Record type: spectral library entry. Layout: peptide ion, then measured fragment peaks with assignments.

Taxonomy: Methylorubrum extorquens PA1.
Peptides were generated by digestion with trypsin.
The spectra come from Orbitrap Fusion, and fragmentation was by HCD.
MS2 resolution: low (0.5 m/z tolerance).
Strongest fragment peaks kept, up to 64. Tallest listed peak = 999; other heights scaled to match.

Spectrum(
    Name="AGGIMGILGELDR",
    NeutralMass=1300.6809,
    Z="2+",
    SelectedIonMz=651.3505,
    productMz=[141.2, 143.1, 159.1, 175.1, 185.3, 186.0, 199.2, 200.2, 227.3, 257.1, 271.2, 282.0, 296.2, 297.2, 298.3, 299.2, 309.4, 314.3, 316.3, 317.1, 337.2, 354.2, 356.2, 359.0, 366.9, 395.2, 396.3, 402.3, 403.2, 414.2, 441.3, 459.3, 460.3, 484.8, 486.2, 487.0, 505.4, 507.5, 530.4, 532.2, 543.2, 572.4, 589.3, 590.7, 600.5, 603.5, 643.3, 702.5, 703.4, 739.0, 773.5, 774.6, 775.6, 816.3, 872.6, 873.6, 887.8, 888.7, 889.8, 999.6, 1003.6, 1004.6, 1074.8, 1075.8],
    rel=[101, 167, 95, 178, 64, 75, 137, 115, 95, 70, 765, 111, 98, 67, 147, 218, 87, 64, 74, 82, 150, 121, 112, 85, 168, 93, 80, 91, 221, 104, 70, 159, 77, 152, 70, 73, 68, 96, 68, 141, 70, 81, 571, 104, 100, 74, 68, 919, 79, 71, 74, 193, 98, 114, 999, 323, 152, 67, 94, 92, 471, 265, 131, 73],
    ion=["", "", "", "y1", "", "b3", "", "", "", "", "a4", "", "", "", "", "b4", "", "", "", "", "", "", "", "", "", "", "", "a5", "y3", "", "", "", "", "", "", "", "", "", "", "y4", "", "y5-NH3 or a7", "y5", "", "b7", "", "", "y6", "y6 13C", "", "", "", "", "", "y8", "y8 13C", "", "", "", "", "y9", "y9 13C", "", ""]
)
Match confidence: 99%

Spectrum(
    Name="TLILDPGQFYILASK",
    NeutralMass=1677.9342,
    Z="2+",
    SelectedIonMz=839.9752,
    productMz=[143.2, 159.1, 187.2, 199.3, 215.1, 216.1, 221.2, 227.3, 234.0, 283.2, 285.2, 305.2, 310.2, 312.1, 328.2, 329.3, 330.2, 342.3, 373.1, 398.2, 418.4, 425.3, 441.5, 457.2, 519.0, 522.7, 531.3, 538.3, 556.5, 562.6, 599.9, 615.1, 637.5, 679.4, 682.5, 695.5, 706.6, 719.2, 763.4, 765.4, 777.2, 804.3, 822.5, 833.7, 837.0, 858.9, 891.5, 918.0, 920.9, 935.5, 970.9, 975.6, 980.4, 1026.6, 1032.1, 1044.3, 1046.6, 1123.7, 1124.7, 1125.7, 1177.9, 1238.8, 1239.8, 1352.7],
    rel=[54, 70, 386, 187, 999, 142, 96, 65, 65, 167, 59, 93, 70, 65, 487, 75, 69, 257, 67, 122, 50, 90, 64, 58, 61, 90, 52, 147, 72, 184, 116, 65, 61, 53, 62, 57, 73, 55, 52, 53, 54, 66, 86, 79, 69, 122, 68, 272, 57, 52, 55, 82, 50, 80, 60, 60, 91, 425, 450, 122, 73, 75, 152, 130],
    ion=["", "", "a2", "", "b2", "", "", "", "y2", "", "", "y3", "b3-H2O", "", "b3", "", "", "", "", "", "y4", "", "", "", "", "", "y5", "b5-H2O", "b5", "y10^2", "", "", "", "", "a7", "", "", "", "", "", "", "", "", "", "", "", "", "", "", "", "", "", "", "y9", "", "", "", "y10", "", "", "", "", "", ""]
)
Match confidence: 99%